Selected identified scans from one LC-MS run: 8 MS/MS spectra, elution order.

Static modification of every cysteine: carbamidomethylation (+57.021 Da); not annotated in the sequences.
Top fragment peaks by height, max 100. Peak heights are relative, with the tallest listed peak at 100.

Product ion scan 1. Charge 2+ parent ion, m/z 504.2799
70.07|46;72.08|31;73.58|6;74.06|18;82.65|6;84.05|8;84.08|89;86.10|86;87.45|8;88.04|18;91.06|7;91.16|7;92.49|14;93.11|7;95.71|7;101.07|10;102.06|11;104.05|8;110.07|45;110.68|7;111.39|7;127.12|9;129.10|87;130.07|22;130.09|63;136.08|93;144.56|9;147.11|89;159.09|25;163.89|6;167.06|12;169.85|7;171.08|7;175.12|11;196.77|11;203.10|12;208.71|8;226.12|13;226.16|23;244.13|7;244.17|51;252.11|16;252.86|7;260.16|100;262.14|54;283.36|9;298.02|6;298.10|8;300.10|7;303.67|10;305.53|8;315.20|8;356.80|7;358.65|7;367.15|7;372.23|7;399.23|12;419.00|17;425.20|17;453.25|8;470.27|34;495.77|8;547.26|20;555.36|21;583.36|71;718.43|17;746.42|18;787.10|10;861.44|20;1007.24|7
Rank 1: RLEALYDK, very strong, 98%
Modified residues: none
Ion assignments: 84.05 is imm. E-H2O | 84.08 is imm. K-NH3 | 86.10 is imm. L/I | 88.04 is imm. D | 102.06 is imm. E | 129.10 is y(1)-H2O | 130.09 is y(1)-NH3 | 136.08 is imm. Y | 147.11 is y(1) | 244.13 is y(2)-H2O | 262.14 is y(2) | 399.23 is b(3) | 425.20 is y(3) | 453.25 is b(4)-NH3 | 470.27 is b(4) | 495.77 is p-NH3++ | 555.36 is a(5) | 583.36 is b(5) | 718.43 is a(6) | 746.42 is b(6) | 861.44 is b(7)

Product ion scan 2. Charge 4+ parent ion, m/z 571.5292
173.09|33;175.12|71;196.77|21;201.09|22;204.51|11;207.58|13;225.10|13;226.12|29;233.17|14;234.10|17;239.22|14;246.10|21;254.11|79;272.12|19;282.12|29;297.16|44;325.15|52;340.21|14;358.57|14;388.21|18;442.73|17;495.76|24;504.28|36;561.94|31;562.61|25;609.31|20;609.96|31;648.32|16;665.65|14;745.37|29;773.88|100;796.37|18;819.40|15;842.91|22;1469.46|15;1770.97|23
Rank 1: EAAALGSHGNSAVEVDRDTVER, strong, 90%
Modified residues: none
Ion assignments: 173.09 is a(2) | 175.12 is y(1) | 201.09 is b(2) | 225.10 is SH internal | 254.11 is b(3)-H2O | 272.12 is b(3) | 282.12 is GSH internal | 325.15 is b(4)-H2O | 388.21 is y(6)++ | 504.28 is y(4) | 561.94 is y(15)+++ | 609.31 is y(10)++ | 609.96 is y(17)+++ | 745.37 is y(13)++ | 773.88 is y(14)++

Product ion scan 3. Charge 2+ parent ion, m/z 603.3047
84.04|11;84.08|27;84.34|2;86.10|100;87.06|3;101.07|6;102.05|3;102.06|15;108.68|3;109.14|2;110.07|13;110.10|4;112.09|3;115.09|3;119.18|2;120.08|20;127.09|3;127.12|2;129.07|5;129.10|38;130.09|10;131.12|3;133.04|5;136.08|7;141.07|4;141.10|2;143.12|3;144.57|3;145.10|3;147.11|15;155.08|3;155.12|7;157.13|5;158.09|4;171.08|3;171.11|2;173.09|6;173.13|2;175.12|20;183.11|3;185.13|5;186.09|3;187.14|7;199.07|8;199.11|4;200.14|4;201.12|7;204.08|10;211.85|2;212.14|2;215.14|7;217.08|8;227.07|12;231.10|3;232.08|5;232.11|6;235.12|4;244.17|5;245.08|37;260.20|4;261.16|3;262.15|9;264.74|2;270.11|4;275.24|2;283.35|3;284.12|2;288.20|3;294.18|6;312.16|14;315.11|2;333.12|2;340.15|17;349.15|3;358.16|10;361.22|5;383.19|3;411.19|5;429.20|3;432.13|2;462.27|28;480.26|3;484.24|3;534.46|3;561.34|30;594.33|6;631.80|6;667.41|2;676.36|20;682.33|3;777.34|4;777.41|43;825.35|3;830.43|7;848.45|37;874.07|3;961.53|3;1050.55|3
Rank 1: EDIATDVTVSR, very strong, 99%
Modified residues: none
Ion assignments: 84.04 is imm. E-H2O | 86.10 is imm. L/I | 102.06 is a(1) | 112.09 is imm. R-NH3 | 145.10 is AT-CO internal | 155.08 is AT-H2O internal | 157.13 is IA-CO internal | 158.09 is y(1)-NH3 | 173.09 is AT internal | 173.13 is VT-CO internal | 175.12 is y(1) | 183.11 is VT-H2O internal | 185.13 is IA internal | 201.12 is VT internal | 217.08 is a(2) | 227.07 is b(2)-H2O | 245.08 is b(2) | 262.15 is y(2) | 340.15 is b(3)-H2O | 358.16 is b(3) | 361.22 is y(3) | 411.19 is b(4)-H2O | 429.20 is b(4) | 462.27 is y(4) | 561.34 is y(5) | 676.36 is y(6) | 777.41 is y(7) | 830.43 is y(8)-H2O | 848.45 is y(8) | 961.53 is y(9)

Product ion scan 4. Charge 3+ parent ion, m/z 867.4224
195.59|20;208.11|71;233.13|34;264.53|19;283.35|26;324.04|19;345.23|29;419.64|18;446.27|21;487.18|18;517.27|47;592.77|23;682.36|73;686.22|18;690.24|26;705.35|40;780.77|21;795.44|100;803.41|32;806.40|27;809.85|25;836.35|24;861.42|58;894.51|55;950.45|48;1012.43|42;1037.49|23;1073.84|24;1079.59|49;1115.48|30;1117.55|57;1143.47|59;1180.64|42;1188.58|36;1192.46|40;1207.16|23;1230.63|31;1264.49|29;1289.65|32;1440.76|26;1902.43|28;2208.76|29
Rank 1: QPSTTDRENMPYTNAVIHEIQR, strong, 90%
Modified residues: none
Ion assignments: 208.11 is b(2)-H2O | 682.36 is y(5) | 795.44 is y(6) | 809.85 is b(14)-NH3++ | 861.42 is p-H2O+++ | 894.51 is y(7) | 1012.43 is b(9)-NH3 | 1079.59 is y(9) | 1143.47 is b(10)-NH3 | 1180.64 is y(10) | 1440.76 is y(12)

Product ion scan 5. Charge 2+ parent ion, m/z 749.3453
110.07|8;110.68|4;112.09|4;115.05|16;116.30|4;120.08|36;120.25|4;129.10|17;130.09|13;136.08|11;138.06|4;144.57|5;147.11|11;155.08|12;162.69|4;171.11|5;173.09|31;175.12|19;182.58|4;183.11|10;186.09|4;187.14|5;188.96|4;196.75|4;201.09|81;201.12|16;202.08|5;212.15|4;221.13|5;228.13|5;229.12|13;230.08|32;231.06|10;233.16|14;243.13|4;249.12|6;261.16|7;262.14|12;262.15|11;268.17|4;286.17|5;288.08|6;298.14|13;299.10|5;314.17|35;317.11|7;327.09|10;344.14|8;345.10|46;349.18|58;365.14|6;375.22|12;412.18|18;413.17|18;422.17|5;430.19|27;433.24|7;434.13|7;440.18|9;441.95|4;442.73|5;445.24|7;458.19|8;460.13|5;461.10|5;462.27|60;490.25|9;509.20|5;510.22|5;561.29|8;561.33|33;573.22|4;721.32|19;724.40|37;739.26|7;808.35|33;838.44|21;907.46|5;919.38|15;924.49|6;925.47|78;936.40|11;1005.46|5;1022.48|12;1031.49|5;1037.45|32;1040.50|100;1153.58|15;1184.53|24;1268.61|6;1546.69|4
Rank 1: GGDDLDSNYVLSSR, very strong, 99%
Modified residues: none
Ion assignments: 112.09 is imm. R-NH3 | 115.05 is b(2) | 136.08 is imm. Y | 175.12 is y(1) | 183.11 is LS-H2O internal | 201.12 is LS internal | 202.08 is a(3) | 229.12 is DL internal | 230.08 is b(3) | 231.06 is DD internal | 262.15 is y(2) | 288.08 is GDD internal | 317.11 is a(4) | 327.09 is b(4)-H2O | 344.14 is DDL internal | 345.10 is b(4) | 349.18 is y(3) | 365.14 is SNY internal | 430.19 is a(5) | 440.18 is b(5)-H2O | 445.24 is y(4)-NH3 | 458.19 is b(5) | 462.27 is y(4) | 561.33 is y(5) | 573.22 is b(6) | 724.40 is y(6) | 838.44 is y(7) | 907.46 is y(8)-H2O | 925.47 is y(8) | 1022.48 is y(9)-H2O | 1040.50 is y(9) | 1153.58 is y(10) | 1268.61 is y(11)

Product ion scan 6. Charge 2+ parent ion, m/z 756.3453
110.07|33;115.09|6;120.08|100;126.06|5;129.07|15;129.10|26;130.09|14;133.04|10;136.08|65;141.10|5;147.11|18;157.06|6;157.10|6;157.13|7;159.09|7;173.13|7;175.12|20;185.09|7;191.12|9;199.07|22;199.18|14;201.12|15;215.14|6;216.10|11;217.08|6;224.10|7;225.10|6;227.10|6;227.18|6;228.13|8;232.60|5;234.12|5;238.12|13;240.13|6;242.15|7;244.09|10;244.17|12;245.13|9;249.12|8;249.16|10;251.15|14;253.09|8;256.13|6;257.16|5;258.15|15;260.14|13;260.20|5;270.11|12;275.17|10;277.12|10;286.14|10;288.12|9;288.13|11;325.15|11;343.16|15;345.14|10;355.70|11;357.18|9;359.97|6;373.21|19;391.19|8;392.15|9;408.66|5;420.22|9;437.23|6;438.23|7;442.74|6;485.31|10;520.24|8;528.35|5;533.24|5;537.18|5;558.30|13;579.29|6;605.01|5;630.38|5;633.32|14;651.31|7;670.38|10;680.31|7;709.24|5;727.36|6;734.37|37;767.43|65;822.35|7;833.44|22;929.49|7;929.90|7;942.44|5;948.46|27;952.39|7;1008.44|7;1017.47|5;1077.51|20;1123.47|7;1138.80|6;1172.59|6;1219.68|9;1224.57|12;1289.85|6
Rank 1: ESAFEDVTLESER, very strong, 99%
Modified residues: none
Ion assignments: 120.08 is imm. F | 175.12 is y(1) | 199.07 is b(2)-H2O | 217.08 is b(2) | 270.11 is b(3)-H2O | 288.12 is b(3) | 391.19 is y(3) | 392.15 is FED internal | 520.24 is y(4) | 633.32 is y(5) | 734.37 is y(6) | 833.44 is y(7) | 948.46 is y(8) | 1077.51 is y(9) | 1224.57 is y(10)

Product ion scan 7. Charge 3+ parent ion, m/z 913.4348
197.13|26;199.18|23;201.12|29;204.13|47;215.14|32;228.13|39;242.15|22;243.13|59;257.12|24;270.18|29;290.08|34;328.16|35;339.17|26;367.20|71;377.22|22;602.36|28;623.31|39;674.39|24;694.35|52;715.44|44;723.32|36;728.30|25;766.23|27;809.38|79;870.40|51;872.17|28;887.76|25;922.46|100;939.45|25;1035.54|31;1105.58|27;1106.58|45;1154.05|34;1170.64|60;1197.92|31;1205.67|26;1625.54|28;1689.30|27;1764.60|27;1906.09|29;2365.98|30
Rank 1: LEISSAEQNGSCEGAVAILDAGAQYGK, strong, 90%
Modified residues: only the fixed ones
Ion assignments: 201.12 is IS internal | 204.13 is y(2) | 215.14 is a(2) | 228.13 is GAV internal | 242.15 is AVA internal | 243.13 is b(2) | 257.12 is GAQ internal | 290.08 is CE internal | 328.16 is AGAQ internal | 339.17 is y(7)-NH3++ | 367.20 is y(3) | 623.31 is y(6) | 694.35 is y(7) | 809.38 is y(8) | 922.46 is y(9) | 1035.54 is y(10) | 1106.58 is y(11) | 1205.67 is y(12)

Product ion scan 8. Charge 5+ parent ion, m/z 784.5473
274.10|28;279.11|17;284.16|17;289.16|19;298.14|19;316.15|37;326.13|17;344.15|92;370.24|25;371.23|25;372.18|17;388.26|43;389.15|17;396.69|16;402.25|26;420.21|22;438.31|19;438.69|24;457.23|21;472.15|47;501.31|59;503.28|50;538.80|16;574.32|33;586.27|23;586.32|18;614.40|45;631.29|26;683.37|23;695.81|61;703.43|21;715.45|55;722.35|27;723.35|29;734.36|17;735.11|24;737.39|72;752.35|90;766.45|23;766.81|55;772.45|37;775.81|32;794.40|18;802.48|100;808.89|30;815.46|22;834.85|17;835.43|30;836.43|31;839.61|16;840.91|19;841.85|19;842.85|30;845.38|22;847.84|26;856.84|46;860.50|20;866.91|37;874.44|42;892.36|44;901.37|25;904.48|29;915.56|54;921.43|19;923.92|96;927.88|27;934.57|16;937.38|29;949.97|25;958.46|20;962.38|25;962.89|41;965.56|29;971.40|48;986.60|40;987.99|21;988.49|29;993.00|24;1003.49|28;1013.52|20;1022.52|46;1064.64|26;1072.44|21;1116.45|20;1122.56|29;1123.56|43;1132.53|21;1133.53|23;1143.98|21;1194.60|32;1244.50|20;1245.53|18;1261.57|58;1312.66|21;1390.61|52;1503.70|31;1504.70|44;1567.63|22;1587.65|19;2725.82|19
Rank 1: EMGDGLQSAGHHMDTYAASIDDILEEEEHYADQLK, strong, 90%
Modified residues: none
Ion assignments: 298.14 is SID-H2O internal | 316.15 is SID internal | 344.15 is IDD internal | 370.24 is y(3)-H2O | 371.23 is y(3)-NH3 | 372.18 is LEE internal | 388.26 is y(3) | 457.23 is IDDI internal | 472.15 is b(5)-H2O | 503.28 is y(4) | 574.32 is y(5) | 631.29 is y(10)++ | 695.81 is y(11)++ | 737.39 is y(6) | 752.35 is y(12)++ | 775.81 is b(15)-NH3++ | 808.89 is y(13)++ | 856.84 is b(16)-H2O++ | 874.44 is y(7) | 892.36 is b(17)-H2O++ | 901.37 is b(17)++ | 923.92 is y(15)++ | 927.88 is b(18)-H2O++ | 971.40 is b(19)-H2O++ | 1003.49 is y(8) | 1132.53 is y(9) | 1133.53 is y(9) 13C | 1261.57 is y(10) | 1390.61 is y(11) | 1503.70 is y(12) | 1504.70 is y(12) 13C | 1567.63 is b(15)

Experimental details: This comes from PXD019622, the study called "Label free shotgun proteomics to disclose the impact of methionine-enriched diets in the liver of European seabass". The biological source of the sample is Dicentrarchus labrax. Recorded for this sample: material: liver; time: 85 days of feeding. The protein sample was treated with trypsin for digestion. MS/MS acquired on Q Exactive.